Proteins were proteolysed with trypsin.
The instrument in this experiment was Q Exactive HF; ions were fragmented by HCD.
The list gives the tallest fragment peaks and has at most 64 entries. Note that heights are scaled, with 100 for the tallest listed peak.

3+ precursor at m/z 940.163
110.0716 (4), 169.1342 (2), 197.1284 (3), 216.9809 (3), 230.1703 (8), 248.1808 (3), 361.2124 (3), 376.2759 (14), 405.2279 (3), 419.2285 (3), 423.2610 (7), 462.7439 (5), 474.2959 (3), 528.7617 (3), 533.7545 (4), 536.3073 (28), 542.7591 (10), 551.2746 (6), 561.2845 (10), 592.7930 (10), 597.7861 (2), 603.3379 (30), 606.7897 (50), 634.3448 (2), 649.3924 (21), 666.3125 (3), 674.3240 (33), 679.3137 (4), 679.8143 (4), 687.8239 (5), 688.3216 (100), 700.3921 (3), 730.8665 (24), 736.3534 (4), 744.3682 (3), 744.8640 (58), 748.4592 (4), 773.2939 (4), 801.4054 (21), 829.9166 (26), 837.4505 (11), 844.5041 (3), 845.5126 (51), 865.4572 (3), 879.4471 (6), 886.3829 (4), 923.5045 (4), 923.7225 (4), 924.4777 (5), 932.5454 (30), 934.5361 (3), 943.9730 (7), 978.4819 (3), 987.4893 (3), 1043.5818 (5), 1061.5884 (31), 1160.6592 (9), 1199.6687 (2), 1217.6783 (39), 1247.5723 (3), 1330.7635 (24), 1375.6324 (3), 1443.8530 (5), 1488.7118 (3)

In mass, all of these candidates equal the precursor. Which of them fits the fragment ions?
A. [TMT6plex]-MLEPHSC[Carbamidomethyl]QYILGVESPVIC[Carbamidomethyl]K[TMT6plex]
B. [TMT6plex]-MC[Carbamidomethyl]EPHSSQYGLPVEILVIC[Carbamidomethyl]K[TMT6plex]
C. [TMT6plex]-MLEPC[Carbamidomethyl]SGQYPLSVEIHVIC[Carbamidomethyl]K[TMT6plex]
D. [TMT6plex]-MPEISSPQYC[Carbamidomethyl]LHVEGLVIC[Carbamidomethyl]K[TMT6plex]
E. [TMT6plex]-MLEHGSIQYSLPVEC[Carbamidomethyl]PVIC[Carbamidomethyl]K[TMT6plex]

A, sequence [TMT6plex]-MLEPHSC[Carbamidomethyl]QYILGVESPVIC[Carbamidomethyl]K[TMT6plex].

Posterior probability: 0.99
Fragment ions: 376.2759 y1; 536.3073 y2; 649.3924 y3; 748.4592 y4; 845.5126 y5; 423.2610 y5 2+; 932.5454 y6; 1061.5884 y7; 1160.6592 y8; 1217.6783 y9; 1330.7635 y10; 1443.8530 y11; 361.2124 b1; 474.2959 b2; 603.3379 b3; 700.3921 b4; 837.4505 b5; 419.2285 b5 2+; 924.4777 b6; 462.7439 b6 2+; 542.7591 b7 2+; 606.7897 b8 2+; 1375.6324 b9; 688.3216 b9 2+; 1488.7118 b10; 744.8640 b10 2+; 801.4054 b11 2+; 829.9166 b12 2+; 879.4471 b13 2+; 943.9730 b14 2+; 987.4893 b15 2+; 1043.5818 y7-H2O; 1199.6687 y9-H2O; 533.7545 b7-H2O 2+; 597.7861 b8-H2O 2+; 679.3137 b9-H2O 2+; 679.8143 b9-NH3 2+; 736.3534 b10-NH3 2+; 978.4819 b15-H2O 2+; 169.1342 PV-CO internal; 197.1284 PV internal; 110.0716 H immonium; 230.1703 tag ion